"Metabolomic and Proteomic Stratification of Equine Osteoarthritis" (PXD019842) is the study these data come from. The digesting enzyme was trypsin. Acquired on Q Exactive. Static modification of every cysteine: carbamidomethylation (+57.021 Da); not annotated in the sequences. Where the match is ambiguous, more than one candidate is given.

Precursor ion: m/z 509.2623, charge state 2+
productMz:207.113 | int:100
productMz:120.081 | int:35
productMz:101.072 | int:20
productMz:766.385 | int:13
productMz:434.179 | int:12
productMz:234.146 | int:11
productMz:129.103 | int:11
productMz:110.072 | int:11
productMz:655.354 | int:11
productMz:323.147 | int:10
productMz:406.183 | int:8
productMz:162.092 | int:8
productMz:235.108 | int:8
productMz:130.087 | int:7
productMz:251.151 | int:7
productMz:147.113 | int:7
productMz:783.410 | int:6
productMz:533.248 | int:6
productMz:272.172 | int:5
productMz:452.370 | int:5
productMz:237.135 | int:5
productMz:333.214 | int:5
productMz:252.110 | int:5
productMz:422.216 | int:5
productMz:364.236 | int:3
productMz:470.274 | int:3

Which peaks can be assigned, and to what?
147.11 y1, 234.15 y2, 333.21 y3, 470.27 y4, 655.35 y6, 783.41 y7, 235.11 b2, 129.10 y1-H2O, 130.09 y1-NH3, 766.39 y7-NH3, 207.11 a2, 237.14 int(HV), 252.11 int(NH), 323.15 int(ANH), 422.22 int(ANHV), 101.07 immonium Q, 110.07 immonium H, 120.08 immonium F

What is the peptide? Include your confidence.
SFQANHVSK [99%]

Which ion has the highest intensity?
The ion observed at m/z 207.113 is a2. It represents the first 2 residues (SF), charge 1+, minus CO.

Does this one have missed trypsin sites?
No missed cleavages.

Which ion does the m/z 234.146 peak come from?
The annotation at m/z 234.146 is y2, which stands for the last 2 residues (SK), charge 1+.